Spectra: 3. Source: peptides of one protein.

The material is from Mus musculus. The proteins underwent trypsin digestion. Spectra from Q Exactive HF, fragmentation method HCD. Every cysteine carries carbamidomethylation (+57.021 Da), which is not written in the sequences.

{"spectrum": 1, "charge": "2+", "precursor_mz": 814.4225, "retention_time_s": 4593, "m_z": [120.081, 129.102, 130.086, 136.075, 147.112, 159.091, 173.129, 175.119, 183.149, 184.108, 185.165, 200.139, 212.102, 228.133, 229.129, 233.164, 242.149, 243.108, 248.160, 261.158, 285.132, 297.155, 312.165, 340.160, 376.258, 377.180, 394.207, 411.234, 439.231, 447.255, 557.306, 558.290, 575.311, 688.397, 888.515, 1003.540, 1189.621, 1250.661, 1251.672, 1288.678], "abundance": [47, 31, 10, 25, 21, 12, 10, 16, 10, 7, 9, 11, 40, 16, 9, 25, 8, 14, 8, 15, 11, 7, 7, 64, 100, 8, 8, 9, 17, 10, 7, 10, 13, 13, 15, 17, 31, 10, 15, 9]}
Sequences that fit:
  PNQVWDSIIQQATK 99%
Fragment matches: 129.102 y1-H2O; 130.086 y1-NH3; 147.112 y1; 159.091 imm W; 184.108 a2; 200.139 QV-CO internal; 212.102 b2; 228.133 QV internal; 242.149 IQ internal; 243.108 NQ internal; 248.160 y2; 312.165 a3; 340.160 b3; 411.234 a4; 439.231 b4; 447.255 y4; 557.306 y5-H2O; 558.290 y5-NH3; 575.311 y5; 688.397 y6; 888.515 y8; 1003.540 y9; 1189.621 y10; 1288.678 y11

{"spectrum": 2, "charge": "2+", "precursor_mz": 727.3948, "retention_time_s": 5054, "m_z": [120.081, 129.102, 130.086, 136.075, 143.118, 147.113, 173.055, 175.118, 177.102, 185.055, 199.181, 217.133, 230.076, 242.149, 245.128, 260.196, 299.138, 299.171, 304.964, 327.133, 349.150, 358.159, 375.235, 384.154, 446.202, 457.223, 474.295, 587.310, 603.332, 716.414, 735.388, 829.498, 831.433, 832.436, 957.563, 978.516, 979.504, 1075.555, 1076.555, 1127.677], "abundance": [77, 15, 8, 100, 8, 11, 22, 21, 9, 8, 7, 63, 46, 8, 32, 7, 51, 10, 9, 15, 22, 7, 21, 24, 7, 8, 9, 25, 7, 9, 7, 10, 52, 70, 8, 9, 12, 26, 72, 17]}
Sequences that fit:
  YYGLQILEN(deam)VIK 95%
Fragment matches: 129.102 y1-H2O; 130.086 y1-NH3; 136.075 imm Y; 147.113 y1; 260.196 y2; 299.138 a2; 299.171 GLQ internal; 327.133 b2; 358.159 LEN(deam) internal; 384.154 b3; 474.295 y4; 603.332 y5; 716.414 y6; 829.498 y7; 957.563 y8; 1127.677 y10

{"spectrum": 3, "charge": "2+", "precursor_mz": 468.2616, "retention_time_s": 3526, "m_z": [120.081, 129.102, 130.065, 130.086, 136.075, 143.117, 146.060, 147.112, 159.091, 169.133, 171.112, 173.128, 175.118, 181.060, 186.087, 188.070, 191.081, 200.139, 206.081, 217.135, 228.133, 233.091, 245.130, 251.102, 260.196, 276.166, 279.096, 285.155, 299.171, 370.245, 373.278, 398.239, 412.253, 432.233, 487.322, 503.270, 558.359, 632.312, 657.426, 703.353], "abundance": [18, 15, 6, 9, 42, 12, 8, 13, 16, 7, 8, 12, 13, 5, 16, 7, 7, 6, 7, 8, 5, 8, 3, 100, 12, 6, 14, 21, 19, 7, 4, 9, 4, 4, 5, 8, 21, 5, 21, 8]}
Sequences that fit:
  DYVANLLK 99%
Fragment matches: 129.102 y1-H2O; 130.086 y1-NH3; 136.075 imm Y; 143.117 VA-CO internal; 147.112 y1; 171.112 VA internal; 186.087 AN internal; 200.139 NL-CO internal; 228.133 NL internal; 251.102 a2; 260.196 y2; 279.096 b2; 285.155 VAN internal; 299.171 ANL internal; 373.278 y3; 398.239 VANL internal; 412.253 ANLL internal; 487.322 y4; 558.359 y5; 657.426 y6

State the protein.
Exportin-1 (Xpo1, Q6P5F9).

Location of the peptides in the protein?
YYGLQILENVIK (77-88), PNQVWDSIIQQATK (661-674), DYVANLLK (976-983).

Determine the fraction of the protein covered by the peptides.
34 out of 1071 residues (3%).